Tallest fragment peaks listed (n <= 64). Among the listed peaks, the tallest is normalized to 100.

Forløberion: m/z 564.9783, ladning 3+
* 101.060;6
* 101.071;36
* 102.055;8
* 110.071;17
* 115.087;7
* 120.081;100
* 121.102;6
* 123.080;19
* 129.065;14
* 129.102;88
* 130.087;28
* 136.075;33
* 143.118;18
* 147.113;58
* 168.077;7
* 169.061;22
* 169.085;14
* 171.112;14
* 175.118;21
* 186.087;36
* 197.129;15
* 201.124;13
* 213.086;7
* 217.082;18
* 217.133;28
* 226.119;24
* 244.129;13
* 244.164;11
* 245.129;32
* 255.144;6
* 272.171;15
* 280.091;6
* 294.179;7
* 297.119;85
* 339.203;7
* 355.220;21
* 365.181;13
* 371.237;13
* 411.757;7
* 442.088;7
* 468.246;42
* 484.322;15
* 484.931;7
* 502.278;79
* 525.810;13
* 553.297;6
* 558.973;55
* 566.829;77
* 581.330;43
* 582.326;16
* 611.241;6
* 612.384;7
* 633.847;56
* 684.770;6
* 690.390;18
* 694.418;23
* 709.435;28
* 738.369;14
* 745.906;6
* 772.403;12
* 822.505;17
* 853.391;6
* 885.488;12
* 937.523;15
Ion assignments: 147.113 [y1 +K] | 294.179 [y2 +F] | 468.246 [y4 +SS] | 581.330 [y5 +L] | 694.418 [y6 +L] | 822.505 [y7 +K] | 411.757 [y7 2+] | 937.523 [y8 +D] | 525.810 [y9 2+ +L] | 633.847 [y11 2+ +SE] | 690.390 [y12 2+ +L] | 186.087 [b2 +QG] | 129.102 [y1-H2O] | 130.087 [y1-NH3] | 339.203 [y6-NH3 2+] | 745.906 [y13-NH3 2+] | 168.077 [b2-H2O] | 169.061 [b2-NH3] | 297.119 [b3-NH3] | 738.369 [b7-H2O] | 853.391 [b8-H2O] | 101.071 [a1] | 558.973 [precursor-H2O 3+] | 201.124 [internal-LS] | 217.082 [internal-SE] | 244.129 [internal-DK] | 102.055 [immonium E] | 120.081 [immonium F]
Putative peptide: QGQLSELDKLLSSFK (99%)
Precursor error: +2.2 ppm | Backbone bonds with an ion: 11 of 14 | Taxon: Homo sapiens | Measured neutral mass: 1691.913 Da | Residues the ladder does not order: Q1-G2, S5-E6

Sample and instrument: The sample was prepared from Homo sapiens. Sample conditions: strain: primary erythroid progenitor (CFU-E) cells; material: whole cell lysate; clinical group: healthy donor; treatment: unstimulated, growth factor deprived; method: label-free LC-MS/MS, Q Exactive. Proteolysis: trypsin. Peptides were fragmented with HCD.